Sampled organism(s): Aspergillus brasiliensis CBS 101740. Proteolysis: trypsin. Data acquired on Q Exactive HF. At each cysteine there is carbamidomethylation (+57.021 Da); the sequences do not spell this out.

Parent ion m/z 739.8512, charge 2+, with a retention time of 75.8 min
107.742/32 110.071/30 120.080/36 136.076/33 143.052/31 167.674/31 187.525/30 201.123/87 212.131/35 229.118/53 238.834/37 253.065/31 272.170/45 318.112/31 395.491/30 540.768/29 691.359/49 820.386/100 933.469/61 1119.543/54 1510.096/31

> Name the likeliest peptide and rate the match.
DLMDAIEAGQYPR (confident, 99%)

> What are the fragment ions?
272.170  y2
691.359  y6
820.386  y7
933.469  y8
1119.543  y10
229.118  b2
201.123  a2
318.112  internal MDA
136.076  immonium Y

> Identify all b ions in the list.
b2.

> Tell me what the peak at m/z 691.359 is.
At m/z 691.359: y6, corresponding to the last 6 residues (AGQYPR), charge 1+.